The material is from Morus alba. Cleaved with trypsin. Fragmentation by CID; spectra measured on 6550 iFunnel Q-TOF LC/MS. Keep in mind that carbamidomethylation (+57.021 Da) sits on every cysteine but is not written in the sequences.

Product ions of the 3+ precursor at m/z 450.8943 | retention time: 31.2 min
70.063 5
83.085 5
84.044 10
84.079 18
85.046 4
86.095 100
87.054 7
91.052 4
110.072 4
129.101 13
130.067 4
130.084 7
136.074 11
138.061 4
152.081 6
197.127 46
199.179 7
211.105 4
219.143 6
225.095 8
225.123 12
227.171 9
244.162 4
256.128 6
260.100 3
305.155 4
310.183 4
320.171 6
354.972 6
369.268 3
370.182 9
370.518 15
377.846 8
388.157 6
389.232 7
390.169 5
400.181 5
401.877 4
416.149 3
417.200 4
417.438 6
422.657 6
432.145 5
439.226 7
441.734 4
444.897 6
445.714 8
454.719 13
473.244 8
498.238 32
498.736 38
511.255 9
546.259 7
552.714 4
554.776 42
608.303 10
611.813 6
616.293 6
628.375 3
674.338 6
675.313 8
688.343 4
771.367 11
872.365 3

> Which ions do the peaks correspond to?
511.26 → y4
256.13 → y4++
608.30 → y5 +P
771.37 → y6 +Y
454.72 → y7++ +H
498.24 → y8++ +S
554.78 → y9++ +L
129.10 → y1-H2O
130.08 → y1-NH3
445.71 → y7-H2O++
546.26 → y9-NH3++
225.12 → b2-H2O
444.90 → precursor-H2O+++
70.06 → imm(P)
84.04 → imm(E-H2O)
86.10 → imm(L/I)
110.07 → imm(H)
136.07 → imm(Y)
498.74 → y8++ 13C

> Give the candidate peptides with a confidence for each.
{"EILSHYPSNYK": "high"}